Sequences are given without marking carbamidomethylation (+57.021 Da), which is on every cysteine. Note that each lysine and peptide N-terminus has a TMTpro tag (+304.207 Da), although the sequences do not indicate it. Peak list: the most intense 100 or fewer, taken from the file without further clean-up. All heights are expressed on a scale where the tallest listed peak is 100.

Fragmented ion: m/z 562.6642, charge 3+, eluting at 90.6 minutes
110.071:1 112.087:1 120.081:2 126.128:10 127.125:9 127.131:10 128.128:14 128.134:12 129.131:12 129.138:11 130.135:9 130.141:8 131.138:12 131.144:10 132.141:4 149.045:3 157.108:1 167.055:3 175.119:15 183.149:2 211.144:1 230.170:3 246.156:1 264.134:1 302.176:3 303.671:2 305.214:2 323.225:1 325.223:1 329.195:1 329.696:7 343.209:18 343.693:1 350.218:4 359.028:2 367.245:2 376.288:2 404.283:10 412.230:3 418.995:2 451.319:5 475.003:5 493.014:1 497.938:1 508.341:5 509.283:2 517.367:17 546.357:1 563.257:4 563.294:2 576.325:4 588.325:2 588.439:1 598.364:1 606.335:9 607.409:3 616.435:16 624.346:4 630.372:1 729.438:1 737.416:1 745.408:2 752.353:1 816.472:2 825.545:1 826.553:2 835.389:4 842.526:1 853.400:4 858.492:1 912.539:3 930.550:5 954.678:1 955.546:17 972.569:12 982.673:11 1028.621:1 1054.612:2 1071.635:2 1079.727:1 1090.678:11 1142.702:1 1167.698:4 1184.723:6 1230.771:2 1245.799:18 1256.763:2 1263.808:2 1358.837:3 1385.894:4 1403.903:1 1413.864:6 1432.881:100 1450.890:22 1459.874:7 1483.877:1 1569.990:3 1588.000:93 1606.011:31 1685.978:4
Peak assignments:
* 1245.799 = b9-H3PO4
* 343.209 = y3
* 517.367 = b2
* 616.435 = b3
* 175.119 = y1
* 128.128 = reporter
* 131.138 = reporter
* 972.569 = y9-H3PO4
* 129.131 = reporter
* 128.134 = reporter
* 129.138 = reporter
* 982.673 = b6
* 131.144 = reporter
* 126.128 = reporter
* 127.131 = reporter
* 404.283 = b1
* 606.335 = y6-H3PO4
* 130.135 = reporter
* 127.125 = reporter
* 130.141 = reporter
* 1184.723 = y11-H3PO4
* 132.141 = reporter
* 1685.978 = parent
* 412.230 = y4-H3PO4
* 305.214 = whole tag
* 509.283 = y5-H3PO4
* 376.288 = a1
* 367.245 = internal PLR
* 1071.635 = y10-H3PO4
* 303.671 = y6-H3PO4++
* 246.156 = y2
* 1079.727 = b7
* 588.439 = a3
* 112.087 = imm(R-NH3)
* 954.678 = a6
* 157.108 = y1-H2O
Shortlist:
1. VLVPLRPPS(ph)PAR [confident, 99%]
Modified residues: phosphorylation on S9 | Formula: C68[13C]7H130N19[15N]2O20P | Intensity explained: 40% | Cleavages seen: 8 of 11 | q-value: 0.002 | Termini: one end was not made by the enzyme | Stretches of unproven order: P4-R6, P8-S9

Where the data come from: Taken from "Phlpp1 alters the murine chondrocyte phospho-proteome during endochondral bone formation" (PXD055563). Sampled organism(s): Mus musculus. The sample: material: chondrocytes; extract: phosphopeptide enriched (Fe-NTA); fraction: 03. Proteins were proteolysed with trypsin. Tandem mass spectra were obtained on Orbitrap Fusion Lumos.